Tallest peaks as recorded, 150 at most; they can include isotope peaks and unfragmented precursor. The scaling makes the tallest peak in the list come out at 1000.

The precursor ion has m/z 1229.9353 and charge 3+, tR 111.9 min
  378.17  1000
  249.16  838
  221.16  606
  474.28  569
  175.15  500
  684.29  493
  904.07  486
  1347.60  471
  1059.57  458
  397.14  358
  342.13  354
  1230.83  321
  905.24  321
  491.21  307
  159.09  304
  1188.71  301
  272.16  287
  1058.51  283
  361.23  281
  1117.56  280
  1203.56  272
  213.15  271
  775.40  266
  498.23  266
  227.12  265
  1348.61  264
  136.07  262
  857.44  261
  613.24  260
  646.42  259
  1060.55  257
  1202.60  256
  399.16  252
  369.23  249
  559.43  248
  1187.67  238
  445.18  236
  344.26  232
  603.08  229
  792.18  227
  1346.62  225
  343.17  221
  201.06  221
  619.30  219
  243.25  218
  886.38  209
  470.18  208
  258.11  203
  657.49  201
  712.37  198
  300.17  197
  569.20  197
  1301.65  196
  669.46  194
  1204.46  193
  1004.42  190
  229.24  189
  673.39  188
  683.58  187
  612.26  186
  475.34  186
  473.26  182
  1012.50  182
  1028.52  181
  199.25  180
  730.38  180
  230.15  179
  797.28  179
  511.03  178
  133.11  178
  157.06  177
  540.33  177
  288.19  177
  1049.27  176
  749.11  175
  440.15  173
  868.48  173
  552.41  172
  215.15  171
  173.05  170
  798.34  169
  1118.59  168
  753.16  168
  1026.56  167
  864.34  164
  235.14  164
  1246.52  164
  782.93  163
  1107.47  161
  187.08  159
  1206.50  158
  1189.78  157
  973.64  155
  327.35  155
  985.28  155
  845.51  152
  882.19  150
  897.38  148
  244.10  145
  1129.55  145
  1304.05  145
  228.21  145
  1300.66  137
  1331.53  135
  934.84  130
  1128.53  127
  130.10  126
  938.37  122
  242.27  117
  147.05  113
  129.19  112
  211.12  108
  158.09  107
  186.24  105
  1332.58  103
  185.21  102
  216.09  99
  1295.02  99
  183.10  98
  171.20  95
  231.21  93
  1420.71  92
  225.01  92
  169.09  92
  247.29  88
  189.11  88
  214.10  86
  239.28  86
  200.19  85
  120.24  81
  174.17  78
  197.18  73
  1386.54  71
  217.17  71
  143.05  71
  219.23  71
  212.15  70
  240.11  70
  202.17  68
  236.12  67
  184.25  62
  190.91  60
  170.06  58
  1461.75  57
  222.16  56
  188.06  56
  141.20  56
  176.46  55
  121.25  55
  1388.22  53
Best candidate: TFEIPEDGVADIVDIDTGEVLLTQNVEEGDIWR
Est. probability: 0.90
Molecular formula: C162H251N39O59; Error: +0.0 ppm; Share of listed intensity explained: 24%; Bond coverage: 12 of 32; Source protein: Isocitrate dehydrogenase [NADP] (MSMEG_1654, A0QSZ3); Protein positions: 428-460; Species: Mycolicibacterium smegmatis
Assigned peaks:
mz,ion
378.17,b3+
249.16,b2+
221.16,a2+
474.28,y3+
175.15,y1+
1059.57,b10+
491.21,b4+
159.09,immonium W
1058.51,b20++
361.23,y2+
1117.56,y9+
775.40,y6+
646.42,y5+
1060.55,b10+ isotope
1346.62,y11+
475.34,y3+ isotope
473.26,b4-H2O+
1118.59,y9+ isotope
120.24,immonium F

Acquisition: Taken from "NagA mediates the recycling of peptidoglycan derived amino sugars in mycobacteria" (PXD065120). The biological material was derived from Mycolicibacterium smegmatis. Sample details: material: whole cells; medium: Middlebrook 7H9; time: mid-exponential phase (OD600 0.8); genotype: wild type. Proteolysis was carried out with trypsin. MS/MS acquired on Orbitrap Fusion. Expect fragment mass errors of up to 0.5 m/z.